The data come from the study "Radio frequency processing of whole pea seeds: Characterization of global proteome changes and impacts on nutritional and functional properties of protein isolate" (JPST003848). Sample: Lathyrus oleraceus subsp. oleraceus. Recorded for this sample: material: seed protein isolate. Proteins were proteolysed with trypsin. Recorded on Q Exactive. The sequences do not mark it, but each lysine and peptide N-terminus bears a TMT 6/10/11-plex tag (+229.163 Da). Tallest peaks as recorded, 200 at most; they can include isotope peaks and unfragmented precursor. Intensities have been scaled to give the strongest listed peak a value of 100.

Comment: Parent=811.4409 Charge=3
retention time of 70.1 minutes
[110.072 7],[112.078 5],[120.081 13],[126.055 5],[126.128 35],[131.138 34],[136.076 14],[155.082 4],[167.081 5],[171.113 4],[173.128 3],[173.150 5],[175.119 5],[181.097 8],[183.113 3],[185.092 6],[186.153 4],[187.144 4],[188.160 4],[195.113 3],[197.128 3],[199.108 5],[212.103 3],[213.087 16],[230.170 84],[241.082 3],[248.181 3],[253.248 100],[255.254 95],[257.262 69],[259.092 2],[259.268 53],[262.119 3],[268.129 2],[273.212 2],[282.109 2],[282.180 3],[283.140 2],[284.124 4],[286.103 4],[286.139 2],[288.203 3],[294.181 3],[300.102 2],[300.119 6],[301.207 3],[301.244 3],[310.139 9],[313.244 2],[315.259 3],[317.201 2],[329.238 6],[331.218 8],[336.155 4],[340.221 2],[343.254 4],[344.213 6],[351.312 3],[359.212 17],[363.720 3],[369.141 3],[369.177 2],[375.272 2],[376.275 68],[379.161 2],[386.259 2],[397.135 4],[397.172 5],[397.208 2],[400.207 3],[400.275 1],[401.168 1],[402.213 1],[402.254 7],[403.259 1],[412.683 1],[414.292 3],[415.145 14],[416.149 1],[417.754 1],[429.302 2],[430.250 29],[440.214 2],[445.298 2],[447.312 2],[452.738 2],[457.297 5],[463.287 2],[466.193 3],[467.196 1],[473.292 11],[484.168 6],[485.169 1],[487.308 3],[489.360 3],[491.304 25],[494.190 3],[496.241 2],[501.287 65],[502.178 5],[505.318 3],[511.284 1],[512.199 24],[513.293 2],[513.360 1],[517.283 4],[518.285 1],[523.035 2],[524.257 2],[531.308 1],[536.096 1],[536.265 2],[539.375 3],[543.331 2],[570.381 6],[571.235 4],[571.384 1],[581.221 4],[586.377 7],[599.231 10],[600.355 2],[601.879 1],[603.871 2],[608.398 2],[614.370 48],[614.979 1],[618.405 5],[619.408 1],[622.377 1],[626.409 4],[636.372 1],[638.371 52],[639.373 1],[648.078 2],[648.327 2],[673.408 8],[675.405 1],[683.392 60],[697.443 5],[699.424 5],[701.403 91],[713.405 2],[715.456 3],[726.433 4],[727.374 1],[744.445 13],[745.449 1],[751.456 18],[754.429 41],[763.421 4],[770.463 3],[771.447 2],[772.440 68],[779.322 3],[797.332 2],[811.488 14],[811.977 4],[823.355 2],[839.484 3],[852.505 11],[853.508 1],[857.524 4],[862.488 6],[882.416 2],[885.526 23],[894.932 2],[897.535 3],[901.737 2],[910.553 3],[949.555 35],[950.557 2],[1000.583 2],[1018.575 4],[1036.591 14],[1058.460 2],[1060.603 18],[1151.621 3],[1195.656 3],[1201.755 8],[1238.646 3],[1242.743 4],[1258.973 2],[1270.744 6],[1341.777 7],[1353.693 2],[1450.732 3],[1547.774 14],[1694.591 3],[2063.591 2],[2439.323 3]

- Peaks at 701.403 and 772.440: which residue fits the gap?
  Delta = 71.037; match: alanine (A) (residue mass 71.037).

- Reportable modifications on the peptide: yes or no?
  No reportable modification.

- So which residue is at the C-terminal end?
  Lysine, K.

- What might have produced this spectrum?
  EAALSAIPPDSDSPTIFDK
Conf.: 99%

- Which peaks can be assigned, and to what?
  701.403 -> b5, 230.170 -> cleaved tag, 772.440 -> b6, 376.275 -> y1, 501.287 -> b3, 683.392 -> b5-H2O, 638.371 -> y3, 614.370 -> b4, 754.429 -> b6-H2O, 949.555 -> y6, 126.128 -> tag reporter, 131.138 -> tag reporter, 430.250 -> b2, 491.304 -> y2, 512.199 -> int. PPDSD, 885.526 -> b7, 751.456 -> y4, 359.212 -> b1, 213.087 -> int. PD, 1547.774 -> y12, 1036.591 -> y7, 415.145 -> int. PDSD, 744.445 -> a6, 120.081 -> imm(F), 473.292 -> a3, 852.505 -> y5, 599.231 -> int. PPDSDS, 310.139 -> int. PPD, 331.218 -> a1, 673.408 -> a5, 181.097 -> int. PT-H2O, 402.254 -> a2, 586.377 -> a4, 185.092 -> int. SP, 300.119 -> int. PDS, 167.081 -> int. SP-H2O, 199.108 -> int. PT, 502.178 -> int. PDSDS, 397.172 -> int. PPDS, 171.113 -> int. PT-CO, 857.524 -> a7, 1018.575 -> y7-H2O, 1238.646 -> y9, 1450.732 -> y11, 1151.621 -> y8, 195.113 -> int. PP, 282.180 -> int. AIP, 950.557 -> y6+i, 268.129 -> int. SPT-H2O, 286.139 -> int. SPT, 282.109 -> int. PDS-H2O, 401.168 -> int. DSPT, 417.754 -> y5-H2O^2, 745.449 -> a6+i, 639.373 -> y3+i, 853.508 -> y5+i, 416.149 -> int. PDSD+i, 403.259 -> a2+i

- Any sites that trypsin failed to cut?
  Missed sites: 0.